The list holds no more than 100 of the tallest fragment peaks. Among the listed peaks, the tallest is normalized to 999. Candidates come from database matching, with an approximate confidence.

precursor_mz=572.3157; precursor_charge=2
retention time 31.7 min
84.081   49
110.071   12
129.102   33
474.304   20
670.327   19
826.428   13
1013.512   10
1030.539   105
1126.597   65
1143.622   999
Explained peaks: 474.304 = y4+, 670.327 = b6+, 826.428 = b7+ +R, 1143.622 = p+
Leading candidate: RQAQADRVSL (prob. 0.60)

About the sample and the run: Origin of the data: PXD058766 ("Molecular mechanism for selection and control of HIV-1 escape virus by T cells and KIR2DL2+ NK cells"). The study covers Homo sapiens and Human immunodeficiency virus 1. The study examines how HLA-C*12:02-restricted CD8+ T cells select an HIV-1 Pol escape mutant (PolV472A) and how KIR2DL2+ NK cells recognise cells infected with it. HLA class I immunopeptidomes were profiled from CD4.221-C*12:02 cells infected with wild-type NL4-3 or the PolV472A mutant virus, each sample split into odd and even HPLC fraction pools. Sample conditions: strain: CD4.221-C*12:02; material: B lymphoblastoid cells; treatment: HIV-1 NL4-3 PolV472A infection; genotype: virus Pol V472A mutant; time: 3 days post infection; extract: HLA class I peptides (W6/32 immunoprecipitation); fraction: even fraction pool. These are peptides measured without any protease digest. For these measurements the instrument was Q Exactive HF.